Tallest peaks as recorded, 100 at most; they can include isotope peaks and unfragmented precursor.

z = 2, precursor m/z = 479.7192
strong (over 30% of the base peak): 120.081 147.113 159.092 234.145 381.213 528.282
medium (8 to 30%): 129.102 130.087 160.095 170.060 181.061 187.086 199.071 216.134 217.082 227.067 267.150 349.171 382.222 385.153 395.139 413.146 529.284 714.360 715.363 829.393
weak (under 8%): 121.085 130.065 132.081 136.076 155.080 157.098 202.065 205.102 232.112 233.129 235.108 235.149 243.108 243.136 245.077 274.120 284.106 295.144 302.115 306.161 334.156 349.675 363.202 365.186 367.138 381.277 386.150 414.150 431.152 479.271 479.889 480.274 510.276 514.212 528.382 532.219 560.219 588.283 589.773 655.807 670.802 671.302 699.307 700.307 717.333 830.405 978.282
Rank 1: EDWFFSK
Match confidence: 0.99
Mods: none | Molecular formula: C47H59N9O13 | Precursor error: +0.6 ppm | Intensity explained: 74% | Cleavages seen: 6 of 6 | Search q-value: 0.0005 | From protein: Keratin, type I cytoskeletal 17 (KRT17, Q04695) | Observed mass: 957.424 Da
Fragment matches: {"120.081": "imm(F)", "121.085": "imm(F) isotope", "129.102": "y1-H2O", "130.087": "y1-NH3", "147.113": "y1", "159.092": "imm(W)", "160.095": "imm(W) isotope", "216.134": "y2-H2O", "217.082": "a2", "227.067": "b2-H2O", "234.145": "y2", "235.108": "int FS", "235.149": "y2 isotope", "245.077": "b2", "267.150": "int FF-CO", "274.120": "int DW-CO", "295.144": "int FF", "302.115": "int DW", "306.161": "int WF-CO", "334.156": "int WF", "349.171": "y5-NH3^2", "349.675": "y5-NH3^2 isotope", "363.202": "y3-H2O", "381.213": "y3", "413.146": "b3-H2O", "414.150": "b3-H2O isotope", "431.152": "b3", "510.276": "y4-H2O", "528.282": "y4", "529.284": "y4 isotope", "560.219": "b4-H2O", "714.360": "y5", "715.363": "y5 isotope", "829.393": "y6"}

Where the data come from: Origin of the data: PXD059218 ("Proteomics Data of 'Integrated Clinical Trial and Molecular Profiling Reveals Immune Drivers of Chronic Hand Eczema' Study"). Sample origin: Homo sapiens. Recorded for this sample: material: skin. The sample was digested using trypsin. The fragmentation method was HCD, and the measurements were made on Orbitrap Exploris 480.